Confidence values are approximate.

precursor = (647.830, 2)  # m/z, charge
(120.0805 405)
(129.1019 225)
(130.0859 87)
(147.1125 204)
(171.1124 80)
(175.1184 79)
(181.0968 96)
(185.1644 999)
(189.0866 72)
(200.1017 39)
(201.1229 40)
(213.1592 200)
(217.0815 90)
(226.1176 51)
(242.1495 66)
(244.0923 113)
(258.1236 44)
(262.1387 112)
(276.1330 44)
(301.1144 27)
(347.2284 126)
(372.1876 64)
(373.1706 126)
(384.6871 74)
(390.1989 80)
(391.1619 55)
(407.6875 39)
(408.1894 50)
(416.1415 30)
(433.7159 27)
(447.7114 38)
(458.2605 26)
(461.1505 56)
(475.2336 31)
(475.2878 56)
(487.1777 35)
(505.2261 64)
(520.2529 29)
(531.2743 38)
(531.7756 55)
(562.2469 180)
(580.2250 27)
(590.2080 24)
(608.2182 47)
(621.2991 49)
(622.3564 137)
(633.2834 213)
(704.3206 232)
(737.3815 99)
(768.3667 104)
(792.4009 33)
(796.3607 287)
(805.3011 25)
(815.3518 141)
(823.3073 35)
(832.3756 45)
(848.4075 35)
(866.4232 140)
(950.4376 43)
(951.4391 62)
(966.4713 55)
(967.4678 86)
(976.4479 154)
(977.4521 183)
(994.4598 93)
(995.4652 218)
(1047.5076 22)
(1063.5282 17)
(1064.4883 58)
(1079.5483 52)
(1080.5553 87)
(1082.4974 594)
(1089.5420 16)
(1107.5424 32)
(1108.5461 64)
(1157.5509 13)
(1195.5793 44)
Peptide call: VISEEDFQSLK
Probability correct: 99%
Mods: none
Chemical formula: C57H91N13O21
Calculated mass: 1293.6452 Da
Explained intensity: 53%
Bond coverage: 9 of 10
Peptide ends: one end was not made by the enzyme
Peak labels: 120.08 immonium F; 129.10 y1-H2O; 130.09 y1-NH3; 147.11 y1; 185.16 a2; 189.09 internal-SE-CO; 201.12 internal-IS; 213.16 b2; 217.08 internal-SE; 276.13 internal-FQ; 347.23 y3; 391.16 internal-DFQ; 433.72 y7++; 458.26 y4-NH3; 461.15 internal-SEED; 475.29 y4; 622.36 y5; 737.38 y6; 848.41 y7-H2O; 866.42 y7; 977.45 y8-H2O; 995.47 y8; 1064.49 y9-H2O; 1082.50 y9; 1195.58 y10

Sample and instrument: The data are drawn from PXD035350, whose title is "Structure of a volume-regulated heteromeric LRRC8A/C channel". Organisms in this study: Homo sapiens and Mus musculus. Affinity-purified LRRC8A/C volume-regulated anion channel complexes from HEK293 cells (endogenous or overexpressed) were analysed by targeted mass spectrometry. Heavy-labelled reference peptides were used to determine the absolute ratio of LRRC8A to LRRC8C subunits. Protease used: trypsin. Instrument | Orbitrap Exploris 480.